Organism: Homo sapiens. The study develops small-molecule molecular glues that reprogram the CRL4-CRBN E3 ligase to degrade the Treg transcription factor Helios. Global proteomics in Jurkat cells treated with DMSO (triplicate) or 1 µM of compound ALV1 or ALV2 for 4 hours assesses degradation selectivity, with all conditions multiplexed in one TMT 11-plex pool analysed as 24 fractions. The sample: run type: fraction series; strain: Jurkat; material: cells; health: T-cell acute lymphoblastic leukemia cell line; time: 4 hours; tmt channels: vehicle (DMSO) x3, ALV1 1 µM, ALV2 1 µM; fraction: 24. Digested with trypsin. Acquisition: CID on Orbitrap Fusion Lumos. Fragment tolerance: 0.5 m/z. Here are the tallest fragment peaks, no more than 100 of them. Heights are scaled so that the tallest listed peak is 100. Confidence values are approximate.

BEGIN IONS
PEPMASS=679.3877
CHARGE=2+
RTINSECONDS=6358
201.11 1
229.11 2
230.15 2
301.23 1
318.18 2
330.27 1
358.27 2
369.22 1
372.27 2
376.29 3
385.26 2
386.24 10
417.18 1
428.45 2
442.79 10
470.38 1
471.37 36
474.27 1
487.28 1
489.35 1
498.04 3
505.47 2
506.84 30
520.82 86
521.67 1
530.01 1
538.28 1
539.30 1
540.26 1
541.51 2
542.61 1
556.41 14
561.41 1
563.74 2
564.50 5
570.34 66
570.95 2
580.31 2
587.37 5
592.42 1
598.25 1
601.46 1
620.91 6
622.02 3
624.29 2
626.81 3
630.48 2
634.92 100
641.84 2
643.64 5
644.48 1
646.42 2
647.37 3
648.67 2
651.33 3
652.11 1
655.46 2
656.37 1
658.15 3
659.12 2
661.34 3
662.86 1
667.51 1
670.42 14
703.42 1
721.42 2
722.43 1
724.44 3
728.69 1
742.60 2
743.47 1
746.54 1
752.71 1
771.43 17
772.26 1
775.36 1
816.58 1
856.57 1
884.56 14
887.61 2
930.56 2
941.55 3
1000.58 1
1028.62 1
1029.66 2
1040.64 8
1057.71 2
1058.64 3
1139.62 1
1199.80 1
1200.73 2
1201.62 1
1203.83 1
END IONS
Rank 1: [+229.1629]-QLYHLGVVEA 99%
PTMs: a TMT 6/10/11-plex tag on the N-terminus
Elemental formula: C60[13C]4H101N14[15N]O17
Monoisotopic mass: 1356.7604 Da
Precursor mass error: +0.3 ppm
Explained intensity: 66%
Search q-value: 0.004
Observed mass: 1356.761 Da
Order taken from the database: Q1-L2
Identified fragments:
442.79  b5^2+
471.37  b2
520.82  b7^2+
570.34  b8^2+
587.37  y6
634.92  b9^2+
670.42  parent-H2O^2+
724.44  y7
771.43  b4
772.26  b4 M+1
884.56  b5
941.55  b6
1040.64  b7